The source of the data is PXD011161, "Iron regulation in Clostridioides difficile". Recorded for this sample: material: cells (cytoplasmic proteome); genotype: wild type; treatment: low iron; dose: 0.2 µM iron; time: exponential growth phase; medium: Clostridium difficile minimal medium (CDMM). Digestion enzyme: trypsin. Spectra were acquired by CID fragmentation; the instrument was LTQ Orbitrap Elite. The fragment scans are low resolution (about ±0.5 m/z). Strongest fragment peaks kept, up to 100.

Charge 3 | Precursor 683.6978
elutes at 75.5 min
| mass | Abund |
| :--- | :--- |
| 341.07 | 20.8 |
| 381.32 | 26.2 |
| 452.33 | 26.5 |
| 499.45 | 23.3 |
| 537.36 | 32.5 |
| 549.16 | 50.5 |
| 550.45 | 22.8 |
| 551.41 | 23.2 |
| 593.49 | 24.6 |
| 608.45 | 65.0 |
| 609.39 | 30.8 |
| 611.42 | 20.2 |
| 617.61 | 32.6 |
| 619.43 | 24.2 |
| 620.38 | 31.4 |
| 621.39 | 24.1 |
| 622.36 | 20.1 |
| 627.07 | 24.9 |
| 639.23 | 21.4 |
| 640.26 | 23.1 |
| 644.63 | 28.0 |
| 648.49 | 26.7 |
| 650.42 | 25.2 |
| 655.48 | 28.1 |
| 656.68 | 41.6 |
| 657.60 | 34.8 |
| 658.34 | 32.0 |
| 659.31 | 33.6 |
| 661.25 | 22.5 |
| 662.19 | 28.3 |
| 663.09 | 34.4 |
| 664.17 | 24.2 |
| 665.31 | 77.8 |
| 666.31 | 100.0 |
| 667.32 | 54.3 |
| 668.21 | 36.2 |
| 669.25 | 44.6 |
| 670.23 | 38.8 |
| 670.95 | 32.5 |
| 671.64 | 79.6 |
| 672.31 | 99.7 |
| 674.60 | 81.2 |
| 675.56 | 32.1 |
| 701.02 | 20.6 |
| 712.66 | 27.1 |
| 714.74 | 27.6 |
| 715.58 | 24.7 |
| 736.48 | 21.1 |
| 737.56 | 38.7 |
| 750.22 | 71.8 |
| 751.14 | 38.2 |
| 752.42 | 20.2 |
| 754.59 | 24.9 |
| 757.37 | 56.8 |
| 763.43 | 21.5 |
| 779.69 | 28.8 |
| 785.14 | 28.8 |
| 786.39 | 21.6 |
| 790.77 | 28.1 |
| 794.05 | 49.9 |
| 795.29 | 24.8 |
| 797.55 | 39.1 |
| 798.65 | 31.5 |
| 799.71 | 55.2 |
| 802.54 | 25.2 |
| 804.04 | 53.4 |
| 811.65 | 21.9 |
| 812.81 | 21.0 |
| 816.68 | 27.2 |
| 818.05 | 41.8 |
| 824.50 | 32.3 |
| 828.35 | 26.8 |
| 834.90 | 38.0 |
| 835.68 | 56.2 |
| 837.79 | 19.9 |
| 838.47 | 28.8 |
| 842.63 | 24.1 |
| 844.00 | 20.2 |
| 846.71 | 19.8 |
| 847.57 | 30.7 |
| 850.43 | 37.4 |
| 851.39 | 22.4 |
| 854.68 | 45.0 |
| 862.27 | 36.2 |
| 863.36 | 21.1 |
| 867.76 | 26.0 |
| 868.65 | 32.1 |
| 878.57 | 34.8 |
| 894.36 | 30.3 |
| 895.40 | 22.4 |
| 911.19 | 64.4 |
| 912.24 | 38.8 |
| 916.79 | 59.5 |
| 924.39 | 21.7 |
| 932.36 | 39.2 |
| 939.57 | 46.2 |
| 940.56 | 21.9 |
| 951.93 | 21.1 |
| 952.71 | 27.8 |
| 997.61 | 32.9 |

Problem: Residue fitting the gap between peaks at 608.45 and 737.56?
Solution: A difference of 129.11 is observed; it matches glutamate (E), residue mass 129.04.

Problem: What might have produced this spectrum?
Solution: EVVKEVLAELDSEGVAYAK
Confidence in the match: high

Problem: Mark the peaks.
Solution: 750.22 is b14++, 608.45 is y6, 911.19 is y17++, 916.79 is b17++, 799.71 is b15++, 939.57 is y9, 797.55 is b7 or y15++, 737.56 is y7, 997.61 is b9, 824.50 is y8, 868.65 is b8, 609.39 is y6 iso1, 452.33 is y4, 381.32 is y3, 627.07 is y12++, 499.45 is b9++, 551.41 is y5, 940.56 is y9 iso1

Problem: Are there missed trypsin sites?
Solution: Total missed: 1 (after K4).

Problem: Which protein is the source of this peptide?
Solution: Phosphoenolpyruvate-protein phosphotransferase (ptsI, A0AB74R592), residues 403 to 421; it is shared, with other genes numbering 1.